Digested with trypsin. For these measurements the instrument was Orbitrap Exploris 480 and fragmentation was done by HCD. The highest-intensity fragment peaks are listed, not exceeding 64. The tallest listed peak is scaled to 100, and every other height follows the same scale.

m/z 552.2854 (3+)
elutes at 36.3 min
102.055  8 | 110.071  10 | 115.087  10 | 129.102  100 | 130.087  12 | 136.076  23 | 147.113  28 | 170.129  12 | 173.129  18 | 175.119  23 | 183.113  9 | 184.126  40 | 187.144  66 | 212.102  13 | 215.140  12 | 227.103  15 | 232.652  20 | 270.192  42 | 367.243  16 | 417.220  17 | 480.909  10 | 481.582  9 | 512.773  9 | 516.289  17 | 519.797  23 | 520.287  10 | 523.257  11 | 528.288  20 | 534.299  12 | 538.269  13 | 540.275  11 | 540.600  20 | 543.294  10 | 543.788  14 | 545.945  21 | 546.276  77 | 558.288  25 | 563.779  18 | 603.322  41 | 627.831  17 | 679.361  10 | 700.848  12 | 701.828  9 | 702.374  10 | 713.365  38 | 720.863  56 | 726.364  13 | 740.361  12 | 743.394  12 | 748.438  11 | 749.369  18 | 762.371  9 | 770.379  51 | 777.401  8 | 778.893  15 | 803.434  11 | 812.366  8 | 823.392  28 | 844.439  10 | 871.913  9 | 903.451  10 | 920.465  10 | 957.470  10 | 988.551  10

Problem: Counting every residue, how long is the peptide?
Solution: 16 residues long.

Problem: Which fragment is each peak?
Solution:
- y1, 175.119
- y4, 417.220
- y5, 516.289
- y6, 603.322
- y8, 803.434
- y10, 988.551
- y12^2+, 627.831
- y14^2+, 720.863
- y14^3+, 480.909
- y15^2+, 777.401
- b2, 215.140
- a2, 187.144
- imm(E), 102.055
- imm(H), 110.071

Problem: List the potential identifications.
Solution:
  TLGEHEGKTVSVNAGR (0.90)